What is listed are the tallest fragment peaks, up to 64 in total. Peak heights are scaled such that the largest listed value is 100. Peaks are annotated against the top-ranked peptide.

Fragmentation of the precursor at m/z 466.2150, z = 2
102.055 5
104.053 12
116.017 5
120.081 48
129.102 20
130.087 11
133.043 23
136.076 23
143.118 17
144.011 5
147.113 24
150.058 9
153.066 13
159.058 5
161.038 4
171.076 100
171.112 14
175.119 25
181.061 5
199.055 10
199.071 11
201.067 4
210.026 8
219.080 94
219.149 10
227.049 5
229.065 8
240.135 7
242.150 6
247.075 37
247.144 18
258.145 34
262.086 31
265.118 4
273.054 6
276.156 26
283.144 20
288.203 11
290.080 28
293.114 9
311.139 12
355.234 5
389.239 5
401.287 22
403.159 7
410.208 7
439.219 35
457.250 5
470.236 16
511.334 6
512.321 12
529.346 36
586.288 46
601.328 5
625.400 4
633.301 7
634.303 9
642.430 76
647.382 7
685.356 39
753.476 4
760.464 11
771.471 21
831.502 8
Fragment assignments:
- 147.113: y1+
- 276.156: y2+
- 439.219: y3+
- 586.288: y4+
- 685.356: y5+
- 247.075: b2+
- 129.102: y1-H2O+
- 130.087: y1-NH3+
- 258.145: y2-H2O+
- 229.065: b2-H2O+
- 219.080: a2+
- 410.208: int. VFY
- 102.055: immonium E
- 104.053: immonium M
- 120.081: immonium F
- 136.076: immonium Y
Suggested sequence: DMVFYEK, probability 0.99
Explained intensity: 40%; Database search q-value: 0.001; Neutral mass: 930.415 Da; Stretches of unproven order: D1-M2

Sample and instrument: The proteins were cleaved with trypsin. Spectra from Q Exactive, fragmentation method HCD.